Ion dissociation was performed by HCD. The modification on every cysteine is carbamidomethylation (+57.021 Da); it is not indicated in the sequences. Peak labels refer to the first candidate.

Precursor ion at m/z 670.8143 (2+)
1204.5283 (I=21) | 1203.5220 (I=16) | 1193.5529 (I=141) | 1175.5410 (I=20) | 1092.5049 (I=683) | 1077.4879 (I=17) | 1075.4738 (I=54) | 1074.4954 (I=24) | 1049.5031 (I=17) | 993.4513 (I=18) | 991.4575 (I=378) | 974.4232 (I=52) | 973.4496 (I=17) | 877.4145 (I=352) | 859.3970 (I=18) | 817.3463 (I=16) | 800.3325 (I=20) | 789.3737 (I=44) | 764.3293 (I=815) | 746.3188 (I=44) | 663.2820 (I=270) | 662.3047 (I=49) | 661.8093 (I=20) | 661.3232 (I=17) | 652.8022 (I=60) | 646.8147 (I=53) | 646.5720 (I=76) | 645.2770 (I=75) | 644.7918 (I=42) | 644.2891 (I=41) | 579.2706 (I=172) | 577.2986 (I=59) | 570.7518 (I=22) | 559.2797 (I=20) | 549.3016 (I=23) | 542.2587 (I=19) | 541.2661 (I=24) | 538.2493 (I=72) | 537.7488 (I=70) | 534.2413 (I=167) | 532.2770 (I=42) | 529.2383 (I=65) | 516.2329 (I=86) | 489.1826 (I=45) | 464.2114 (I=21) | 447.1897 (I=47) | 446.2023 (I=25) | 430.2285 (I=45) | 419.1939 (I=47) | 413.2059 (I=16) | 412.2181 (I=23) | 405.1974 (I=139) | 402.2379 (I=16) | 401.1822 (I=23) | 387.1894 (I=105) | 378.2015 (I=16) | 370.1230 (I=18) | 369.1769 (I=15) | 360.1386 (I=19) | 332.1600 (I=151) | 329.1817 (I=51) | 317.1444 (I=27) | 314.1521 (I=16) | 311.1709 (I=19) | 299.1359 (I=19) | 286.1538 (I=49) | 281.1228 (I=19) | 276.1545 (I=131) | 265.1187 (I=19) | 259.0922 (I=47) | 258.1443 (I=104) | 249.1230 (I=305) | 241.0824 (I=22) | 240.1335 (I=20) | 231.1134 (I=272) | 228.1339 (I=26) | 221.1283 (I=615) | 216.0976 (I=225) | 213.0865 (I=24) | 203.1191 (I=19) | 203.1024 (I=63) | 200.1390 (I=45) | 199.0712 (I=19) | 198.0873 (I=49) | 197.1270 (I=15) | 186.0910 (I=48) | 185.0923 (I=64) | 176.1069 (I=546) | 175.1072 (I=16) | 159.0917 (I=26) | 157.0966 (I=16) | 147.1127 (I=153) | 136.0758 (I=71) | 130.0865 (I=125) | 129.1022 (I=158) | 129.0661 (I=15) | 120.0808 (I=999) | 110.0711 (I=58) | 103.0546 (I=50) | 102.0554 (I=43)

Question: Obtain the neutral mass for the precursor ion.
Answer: Neutral mass = 2 × (m/z − 1.00728) = 1339.614 Da.

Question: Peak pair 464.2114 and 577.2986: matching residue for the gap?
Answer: Spacing 113.0872 -> leucine or isoleucine (L/I), residue mass 113.0841.

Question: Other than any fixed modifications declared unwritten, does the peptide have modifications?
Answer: The answer is no.

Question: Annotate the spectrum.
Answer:
147.1127: y1 +K
276.1545: y2 +E
405.1974: y3 +E
534.2413: y4 +E
663.2820: y5 +E
764.3293: y6 +T
877.4145: y7 +L
991.4575: y8 +N
1092.5049: y9 +T
1193.5529: y10 +T
249.1230: b2 +FT
464.2114: b4 +TN
577.2986: b5 +L
129.1022: y1-H2O
130.0865: y1-NH3
258.1443: y2-H2O
387.1894: y3-H2O
516.2329: y4-H2O
645.2770: y5-H2O
746.3188: y6-H2O
859.3970: y7-H2O
973.4496: y8-H2O
974.4232: y8-NH3
1074.4954: y9-H2O
1075.4738: y9-NH3
537.7488: y9-H2O²⁺
1175.5410: y10-H2O
231.1134: b2-H2O
332.1600: b3-H2O
446.2023: b4-H2O
447.1897: b4-NH3
661.3232: b6-NH3
789.3737: b7-H2O
221.1283: a2
549.3016: a5
661.8093: p-H2O²⁺
662.3047: p-NH3²⁺
175.1072: internal TT-CO
185.0923: internal TT-H2O
198.0873: internal TN-H2O
200.1390: internal NL-CO
203.1024: internal TT
216.0976: internal TN
228.1339: internal NL
241.0824: internal EE-H2O
259.0922: internal EE
299.1359: internal TTN-H2O
311.1709: internal TNL-H2O
317.1444: internal TTN
329.1817: internal TNL
360.1386: internal TEE
430.2285: internal TTNL
489.1826: internal TEEE
102.0554: immonium E
120.0808: immonium F
538.2493: y9-H2O²⁺+i

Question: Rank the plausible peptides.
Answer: FTTNLTEEEEK (0.99)

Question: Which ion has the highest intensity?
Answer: m/z 120.0808 represents immonium F, namely the immonium ion of phenylalanine.

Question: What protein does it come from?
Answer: Myosin-9 (MYH9, P35579), residues 1004 to 1014.

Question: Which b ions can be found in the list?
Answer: b2, b4 and b5.